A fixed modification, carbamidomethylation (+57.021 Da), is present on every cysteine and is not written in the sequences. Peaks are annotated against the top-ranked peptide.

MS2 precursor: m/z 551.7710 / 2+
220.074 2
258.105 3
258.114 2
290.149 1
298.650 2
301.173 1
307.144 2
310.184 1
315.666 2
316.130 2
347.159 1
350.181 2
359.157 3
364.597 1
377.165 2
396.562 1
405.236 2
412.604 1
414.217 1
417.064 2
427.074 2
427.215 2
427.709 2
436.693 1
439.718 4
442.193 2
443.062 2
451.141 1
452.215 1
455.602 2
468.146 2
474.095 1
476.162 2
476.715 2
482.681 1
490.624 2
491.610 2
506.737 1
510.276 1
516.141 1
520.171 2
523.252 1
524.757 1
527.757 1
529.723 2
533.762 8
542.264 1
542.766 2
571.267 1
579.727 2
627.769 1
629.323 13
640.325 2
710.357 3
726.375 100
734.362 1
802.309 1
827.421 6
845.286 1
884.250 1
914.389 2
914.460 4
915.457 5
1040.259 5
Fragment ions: [(629.323, "y5+"), (726.375, "y6+"), (827.421, "y7+"), (414.217, "y7++"), (914.460, "y8+"), (377.165, "b4+"), (571.267, "b6+"), (258.105, "b3-H2O+"), (359.157, "b4-H2O+"), (542.766, "precursor-H2O++")]
Ranked matches: {"TSSTPPEDRI": "99%"}
Mods: none
Molecular formula: C45H75N13O19
Calculated monoisotopic mass: 1101.5302 Da
Explained intensity: 57%
Backbone bonds with an ion: 5 of 9
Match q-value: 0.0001
From protein: DUF599 domain-containing protein (CCNA_01070, A0A0H3C5G8)
Location: 240-249
Organism: Caulobacter vibrioides
Measured neutral mass: 1101.527 Da

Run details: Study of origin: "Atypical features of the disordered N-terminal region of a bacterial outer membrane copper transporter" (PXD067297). Sample origin: Caulobacter vibrioides NA1000. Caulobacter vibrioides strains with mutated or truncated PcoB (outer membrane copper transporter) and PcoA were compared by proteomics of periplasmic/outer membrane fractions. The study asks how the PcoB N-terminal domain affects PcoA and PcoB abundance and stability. The sample: strain: NA1000; medium: PYE. The digesting enzyme was trypsin. Spectra from timsTOF Pro.